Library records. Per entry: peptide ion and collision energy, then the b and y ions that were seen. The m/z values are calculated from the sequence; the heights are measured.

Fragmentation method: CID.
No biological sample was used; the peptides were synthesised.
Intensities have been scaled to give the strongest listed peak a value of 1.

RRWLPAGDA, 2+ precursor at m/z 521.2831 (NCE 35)
313.210 , 0.010 (b2)
390.735 , 0.010 (b6^2+)
419.246 , 0.020 (b7^2+)
430.193 , 0.070 (y5)
476.759 , 1.000 (b8^2+)
543.277 , 0.010 (y6)
612.373 , 0.020 (b4)

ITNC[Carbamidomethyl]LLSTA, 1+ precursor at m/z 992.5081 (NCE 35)
329.182 , 0.020 (b3)
391.219 , 0.020 (y4)
489.213 , 0.100 (b4)
602.297 , 0.460 (b5)
664.333 , 0.190 (y6)
715.381 , 1.000 (b6)
778.376 , 0.130 (y7)
802.413 , 0.310 (b7)
903.460 , 0.560 (b8)

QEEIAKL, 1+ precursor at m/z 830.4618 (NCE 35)
258.108 , 0.040 (b2)
260.197 , 0.160 (y2)
331.234 , 0.120 (y3)
387.151 , 0.260 (b3)
444.318 , 0.190 (y4)
500.235 , 0.400 (b4)
571.272 , 0.520 (b5)
573.361 , 0.400 (y5)
699.367 , 1.000 (b6)
702.403 , 0.030 (y6)

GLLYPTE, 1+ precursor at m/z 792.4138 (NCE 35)
249.108 , 0.040 (y2)
284.197 , 0.060 (b3)
346.161 , 1.000 (y3)
447.260 , 0.130 (b4)
509.224 , 0.280 (y4)
544.313 , 0.060 (b5)
622.308 , 0.070 (y5)
645.361 , 0.080 (b6)

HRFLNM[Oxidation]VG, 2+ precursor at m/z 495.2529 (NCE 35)
175.108 , 0.040 (y2)
294.167 , 0.080 (b2)
322.143 , 0.030 (y3)
334.685 , 0.060 (b5^2+)
408.203 , 1.000 (b6^2+)
436.186 , 0.080 (y4)
441.236 , 0.030 (b3)
457.737 , 0.930 (b7^2+)
549.270 , 0.040 (y5)
554.320 , 0.190 (b4)
668.363 , 0.080 (b5)
696.339 , 0.050 (y6)
815.398 , 0.090 (b6)
852.440 , 0.030 (y7)

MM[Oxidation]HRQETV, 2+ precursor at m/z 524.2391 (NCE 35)
219.134 , 0.070 (y2)
279.083 , 0.080 (b2)
350.655 , 0.030 (b5^2+)
385.201 , 0.230 (y6^2+)
415.176 , 0.260 (b6^2+)
416.142 , 0.200 (b3)
458.719 , 0.090 (y7^2+)
465.700 , 1.000 (b7^2+)
476.235 , 0.090 (y4)
572.243 , 0.090 (b4)
632.336 , 0.140 (y5)
700.302 , 0.060 (b5)
769.395 , 0.360 (y6)
829.344 , 0.140 (b6)
916.431 , 0.010 (y7)
930.392 , 0.010 (b7)